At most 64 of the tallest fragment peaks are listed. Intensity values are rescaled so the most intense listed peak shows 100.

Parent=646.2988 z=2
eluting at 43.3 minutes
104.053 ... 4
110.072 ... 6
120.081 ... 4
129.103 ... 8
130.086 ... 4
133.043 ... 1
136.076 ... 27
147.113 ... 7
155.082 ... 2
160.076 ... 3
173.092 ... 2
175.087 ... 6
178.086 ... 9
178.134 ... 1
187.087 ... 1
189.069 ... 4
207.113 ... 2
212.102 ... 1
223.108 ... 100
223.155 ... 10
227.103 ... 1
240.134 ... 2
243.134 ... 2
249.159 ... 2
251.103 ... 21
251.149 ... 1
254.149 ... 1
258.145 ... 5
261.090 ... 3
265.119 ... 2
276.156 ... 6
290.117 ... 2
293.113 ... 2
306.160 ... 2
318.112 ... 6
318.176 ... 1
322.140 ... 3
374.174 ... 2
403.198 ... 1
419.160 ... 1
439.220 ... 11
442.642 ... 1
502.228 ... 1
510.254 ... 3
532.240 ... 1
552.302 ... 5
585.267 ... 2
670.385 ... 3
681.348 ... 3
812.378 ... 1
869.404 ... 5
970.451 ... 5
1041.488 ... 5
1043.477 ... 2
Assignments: M immonium 104.053 | y1-H2O 129.103 | y1-NH3 130.086 | Y immonium 136.076 | y1 147.113 | int(AT-H2O) 155.082 | int(AT) 173.092 | int(GM) 189.069 | a2 223.108 | int(EL) 243.134 | b2 251.103 | y2-H2O 258.145 | int(ME) 261.090 | int(YE-CO) 265.119 | y2 276.156 | int(TGM) 290.117 | int(YE) 293.113 | int(GME) 318.112 | b3 322.140 | int(MEL) 374.174 | int(TGME) 419.160 | y3 439.220 | y4 552.302 | y5 681.348 | y6 812.378 | y7 869.404 | y8 970.451 | y9 1041.488
Possible peptides:
#1 SYATGMELYEK	0.99
Mods: none | Error: +2.2 ppm | Backbone bonds with an ion: 9 of 10 | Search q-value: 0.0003 | Protein: Probable sugar-binding periplasmic protein (HMPREF9195_01802, A0AA87TFX1) | Protein positions: 100-110 | Measured neutral mass: 1290.583 Da | Order taken from the database: S1-Y2

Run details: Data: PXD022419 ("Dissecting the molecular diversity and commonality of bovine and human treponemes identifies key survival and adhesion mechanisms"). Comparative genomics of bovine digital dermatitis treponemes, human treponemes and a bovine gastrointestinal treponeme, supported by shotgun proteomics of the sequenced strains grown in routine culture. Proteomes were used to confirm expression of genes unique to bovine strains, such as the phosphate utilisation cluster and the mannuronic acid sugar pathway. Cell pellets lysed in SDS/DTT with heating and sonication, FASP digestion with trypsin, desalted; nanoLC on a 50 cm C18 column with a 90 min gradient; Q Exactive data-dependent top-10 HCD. Sample details: material: cell pellet. Protease for the digest: trypsin. The spectra were recorded on Q Exactive.